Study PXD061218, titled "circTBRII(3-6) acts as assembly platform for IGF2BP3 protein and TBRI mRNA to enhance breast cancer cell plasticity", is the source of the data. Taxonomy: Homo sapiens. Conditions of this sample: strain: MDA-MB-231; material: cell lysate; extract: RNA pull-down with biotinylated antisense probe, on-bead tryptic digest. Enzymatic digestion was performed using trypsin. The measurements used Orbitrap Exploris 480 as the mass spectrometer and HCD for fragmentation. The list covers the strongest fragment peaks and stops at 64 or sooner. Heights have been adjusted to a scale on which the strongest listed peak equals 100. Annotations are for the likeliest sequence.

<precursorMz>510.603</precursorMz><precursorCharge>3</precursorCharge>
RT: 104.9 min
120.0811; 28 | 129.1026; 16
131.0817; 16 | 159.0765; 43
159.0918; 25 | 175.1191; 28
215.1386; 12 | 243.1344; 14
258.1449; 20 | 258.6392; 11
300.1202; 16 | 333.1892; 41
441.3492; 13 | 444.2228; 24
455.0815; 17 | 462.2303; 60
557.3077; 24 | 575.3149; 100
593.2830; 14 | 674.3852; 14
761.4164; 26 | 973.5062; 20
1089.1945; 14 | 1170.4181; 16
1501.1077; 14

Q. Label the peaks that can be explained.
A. y1 at 175.1191 | y3 at 333.1892 | y4 at 462.2303 | y5 at 575.3149 | y6 at 674.3852 | y7 at 761.4164 | b2 at 159.0765 | b3 at 258.1449 | b4 at 444.2228 | b5 at 557.3077 | a2 at 131.0817 | int. LE-28 at 215.1386 | int. LE at 243.1344 | int. PDS at 300.1202 | imm. W at 159.0918

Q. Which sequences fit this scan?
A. SAVWLPDSVLEASR
How sure: 0.99

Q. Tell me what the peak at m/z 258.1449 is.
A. For m/z 258.1449, the assignment is b3: the first 3 residues (SAV), charge 1+.